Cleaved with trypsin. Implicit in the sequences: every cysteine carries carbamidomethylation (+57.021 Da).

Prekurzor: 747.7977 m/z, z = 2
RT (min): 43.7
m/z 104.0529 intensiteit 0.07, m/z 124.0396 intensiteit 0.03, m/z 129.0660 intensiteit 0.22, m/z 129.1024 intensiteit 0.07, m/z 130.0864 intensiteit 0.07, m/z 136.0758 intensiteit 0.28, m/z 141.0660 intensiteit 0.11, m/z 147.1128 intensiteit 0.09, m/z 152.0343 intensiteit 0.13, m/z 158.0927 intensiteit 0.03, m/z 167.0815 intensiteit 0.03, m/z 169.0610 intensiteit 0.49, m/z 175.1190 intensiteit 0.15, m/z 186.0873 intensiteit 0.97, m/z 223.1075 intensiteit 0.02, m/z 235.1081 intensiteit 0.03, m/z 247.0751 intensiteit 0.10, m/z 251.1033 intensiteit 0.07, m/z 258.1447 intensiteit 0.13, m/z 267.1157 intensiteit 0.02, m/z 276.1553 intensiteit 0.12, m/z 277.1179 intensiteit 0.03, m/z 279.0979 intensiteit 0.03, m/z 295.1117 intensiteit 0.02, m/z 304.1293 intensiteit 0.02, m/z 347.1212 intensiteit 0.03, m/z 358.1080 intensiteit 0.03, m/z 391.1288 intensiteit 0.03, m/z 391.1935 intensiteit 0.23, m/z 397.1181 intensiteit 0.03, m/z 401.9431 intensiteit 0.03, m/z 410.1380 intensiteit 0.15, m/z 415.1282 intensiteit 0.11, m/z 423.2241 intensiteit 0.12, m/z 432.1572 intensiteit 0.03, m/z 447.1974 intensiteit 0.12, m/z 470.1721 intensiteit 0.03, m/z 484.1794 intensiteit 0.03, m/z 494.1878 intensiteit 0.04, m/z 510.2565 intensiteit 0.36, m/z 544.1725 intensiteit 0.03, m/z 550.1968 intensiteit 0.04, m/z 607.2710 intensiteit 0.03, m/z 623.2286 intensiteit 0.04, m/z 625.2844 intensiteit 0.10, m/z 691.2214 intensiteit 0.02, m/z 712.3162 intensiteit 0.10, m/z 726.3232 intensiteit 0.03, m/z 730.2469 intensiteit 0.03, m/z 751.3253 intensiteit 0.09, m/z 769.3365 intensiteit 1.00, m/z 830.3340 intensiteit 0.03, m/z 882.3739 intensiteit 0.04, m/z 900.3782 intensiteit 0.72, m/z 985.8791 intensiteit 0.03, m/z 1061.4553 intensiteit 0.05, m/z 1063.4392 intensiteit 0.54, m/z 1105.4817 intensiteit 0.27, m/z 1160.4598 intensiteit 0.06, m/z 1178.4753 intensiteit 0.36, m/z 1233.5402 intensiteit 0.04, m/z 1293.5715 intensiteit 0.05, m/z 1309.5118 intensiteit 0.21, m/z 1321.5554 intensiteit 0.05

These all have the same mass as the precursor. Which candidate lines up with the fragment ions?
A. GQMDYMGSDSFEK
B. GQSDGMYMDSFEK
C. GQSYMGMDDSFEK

Chosen: A (GQMDYMGSDSFEK).

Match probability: 99%
Peak labels:
ion	m/z
immonium M	104.0529
y1-H2O	129.1024
y1-NH3	130.0864
immonium Y	136.0758
y1	147.1128
a2	158.0927
b2-NH3	169.0610
b2	186.0873
SF internal	235.1081
MD internal	247.0751
DY-CO internal	251.1033
y2-H2O	258.1447
YM-CO internal	267.1157
y2	276.1553
FE internal	277.1179
DY internal	279.0979
YM internal	295.1117
GSDS internal	347.1212
MGSD internal	391.1288
MDY internal	410.1380
b4-NH3	415.1282
y3	423.2241
b4	432.1572
y4	510.2565
y5-H2O	607.2710
y5	625.2844
y6	712.3162
y7-H2O	751.3253
y7	769.3365
y8-H2O	882.3739
y8	900.3782
y9	1063.4392
y10-H2O	1160.4598
y10	1178.4753
y11	1309.5118